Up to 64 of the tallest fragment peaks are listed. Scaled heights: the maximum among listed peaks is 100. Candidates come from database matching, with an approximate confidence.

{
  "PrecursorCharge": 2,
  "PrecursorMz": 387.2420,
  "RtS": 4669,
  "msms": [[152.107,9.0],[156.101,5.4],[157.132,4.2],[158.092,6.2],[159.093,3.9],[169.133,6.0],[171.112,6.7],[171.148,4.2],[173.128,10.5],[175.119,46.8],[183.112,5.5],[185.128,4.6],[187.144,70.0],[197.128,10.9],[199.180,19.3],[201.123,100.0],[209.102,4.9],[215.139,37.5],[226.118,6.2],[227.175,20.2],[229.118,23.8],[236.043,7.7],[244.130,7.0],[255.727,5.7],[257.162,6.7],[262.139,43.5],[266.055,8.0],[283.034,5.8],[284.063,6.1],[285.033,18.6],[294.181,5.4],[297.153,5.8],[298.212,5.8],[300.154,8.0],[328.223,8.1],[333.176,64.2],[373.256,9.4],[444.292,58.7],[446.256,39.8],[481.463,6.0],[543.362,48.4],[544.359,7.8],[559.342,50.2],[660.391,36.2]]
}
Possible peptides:
* LTLLADK (99%)
PTMs: none; Chemical formula: C35H64N8O11; Precursor error: -0.0 ppm; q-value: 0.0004; Protein match: Cytosol aminopeptidase (pepA, O68822); Location: 156-162; Order not fixed by the main ion series: D6-K7
Peak annotations: {"262.139": "y2", "333.176": "y3", "446.256": "y4", "559.342": "y5", "660.391": "y6", "215.139": "b2", "328.223": "b3", "244.130": "y2-H2O", "197.128": "b2-H2O", "187.144": "a2", "157.132": "internal LA-CO", "185.128": "internal LA", "199.180": "internal LL-CO", "227.175": "internal LL", "298.212": "internal LLA", "300.154": "internal LAD"}

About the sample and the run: Species: Pseudomonas aeruginosa PAO1. Sample details: material: cells; medium: M9 minimal medium; time: 16 h (mid-log phase). The peptides come from proteins digested with trypsin. Instrument used: Q Exactive.